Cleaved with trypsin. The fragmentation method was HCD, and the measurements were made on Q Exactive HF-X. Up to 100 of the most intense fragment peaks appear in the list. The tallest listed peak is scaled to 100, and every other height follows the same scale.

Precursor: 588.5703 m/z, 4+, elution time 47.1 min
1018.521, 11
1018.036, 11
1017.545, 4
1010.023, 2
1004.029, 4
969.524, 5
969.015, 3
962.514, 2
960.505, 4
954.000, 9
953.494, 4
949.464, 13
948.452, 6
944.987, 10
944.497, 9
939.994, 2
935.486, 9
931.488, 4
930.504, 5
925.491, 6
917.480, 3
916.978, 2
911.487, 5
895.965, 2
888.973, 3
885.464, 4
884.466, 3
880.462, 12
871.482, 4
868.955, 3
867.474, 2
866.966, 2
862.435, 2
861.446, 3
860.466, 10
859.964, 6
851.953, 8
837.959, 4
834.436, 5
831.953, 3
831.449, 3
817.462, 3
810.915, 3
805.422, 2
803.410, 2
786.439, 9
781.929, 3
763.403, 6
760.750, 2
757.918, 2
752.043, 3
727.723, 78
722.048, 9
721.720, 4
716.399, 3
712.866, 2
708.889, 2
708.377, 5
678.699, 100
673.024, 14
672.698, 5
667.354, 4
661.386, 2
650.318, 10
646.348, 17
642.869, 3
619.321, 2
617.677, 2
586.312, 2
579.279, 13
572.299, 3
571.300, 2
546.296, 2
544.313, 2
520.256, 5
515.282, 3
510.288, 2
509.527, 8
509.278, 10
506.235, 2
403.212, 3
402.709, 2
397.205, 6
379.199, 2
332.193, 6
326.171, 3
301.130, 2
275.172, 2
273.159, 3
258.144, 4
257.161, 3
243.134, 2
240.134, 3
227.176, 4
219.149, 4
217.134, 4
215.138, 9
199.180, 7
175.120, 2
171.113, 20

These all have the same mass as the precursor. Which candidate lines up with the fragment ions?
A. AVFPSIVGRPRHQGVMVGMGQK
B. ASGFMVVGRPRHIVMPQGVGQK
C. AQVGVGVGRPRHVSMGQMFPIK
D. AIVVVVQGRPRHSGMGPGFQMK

A, which is AVFPSIVGRPRHQGVMVGMGQK. Matched b and y ions per candidate: 15 for A, 3 for B, 2 for C and 3 for D.

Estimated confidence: firm, 99%
Peaks accounted for: 275.172 y2 | 332.193 y3 | 520.256 y5 | 619.321 y6 | 712.866 y13^2 | 868.955 y16^2 | 925.491 y17^2 | 969.015 y18^2 | 646.348 y18^3 | 1017.545 y19^2 | 678.699 y19^3 | 509.278 y19^4 | 727.723 y20^3 | 760.750 y21^3 | 171.113 b2 | 866.966 b16^2 | 257.161 y2-18 | 258.144 y2-17 | 810.915 y15-17^2 | 916.978 y17-17^2 | 960.505 y18-17^2 | 509.527 y19^4 iso1 | 867.474 b16^2 iso1 | 917.480 y17-17^2 iso1 | 969.524 y18^2 iso1